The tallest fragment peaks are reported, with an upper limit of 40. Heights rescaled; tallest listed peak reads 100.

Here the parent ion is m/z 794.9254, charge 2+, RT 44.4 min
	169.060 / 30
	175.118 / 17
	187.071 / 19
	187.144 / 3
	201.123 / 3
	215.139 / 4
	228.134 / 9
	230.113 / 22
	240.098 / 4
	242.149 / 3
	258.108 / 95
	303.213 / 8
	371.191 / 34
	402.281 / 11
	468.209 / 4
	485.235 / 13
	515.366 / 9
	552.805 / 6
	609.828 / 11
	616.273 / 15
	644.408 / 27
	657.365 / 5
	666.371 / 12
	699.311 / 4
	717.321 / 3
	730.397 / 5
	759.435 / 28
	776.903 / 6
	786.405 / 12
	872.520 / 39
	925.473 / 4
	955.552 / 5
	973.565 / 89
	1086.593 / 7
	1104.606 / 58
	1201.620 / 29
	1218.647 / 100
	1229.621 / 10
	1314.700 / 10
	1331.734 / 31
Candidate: [Acetyl]-SGALNMTLDEIVKR
ID confidence: almost certain, 99%
Other contenders: -
Mass error: +4.5 ppm
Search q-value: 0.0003
Measured neutral mass: 1587.836 Da
Assignments: 169.060 -> b2-H2O; 175.118 -> y1; 187.071 -> b2; 187.144 -> TL-CO internal; 215.139 -> TL internal; 228.134 -> LN internal; 230.113 -> a3; 240.098 -> b3-H2O; 242.149 -> GAL internal; 258.108 -> b3; 303.213 -> y2; 371.191 -> b4; 402.281 -> y3; 468.209 -> b5-NH3; 485.235 -> b5; 515.366 -> y4; 552.805 -> y9++; 609.828 -> y10++; 616.273 -> b6; 644.408 -> y5; 657.365 -> y11-H2O++; 666.371 -> y11++; 699.311 -> b7-H2O; 717.321 -> b7; 730.397 -> y13++; 759.435 -> y6; 786.405 -> precursor-NH3++; 872.520 -> y7; 955.552 -> y8-H2O; 973.565 -> y8; 1086.593 -> y9-H2O; 1104.606 -> y9; 1201.620 -> y10-NH3; 1218.647 -> y10; 1314.700 -> y11-NH3; 1331.734 -> y11

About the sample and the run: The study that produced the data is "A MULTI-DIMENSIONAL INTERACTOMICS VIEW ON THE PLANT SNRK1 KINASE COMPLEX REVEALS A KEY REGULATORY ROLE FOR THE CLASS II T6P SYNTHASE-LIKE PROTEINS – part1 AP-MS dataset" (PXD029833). The sample was taken from Arabidopsis thaliana. The proteins underwent trypsin digestion.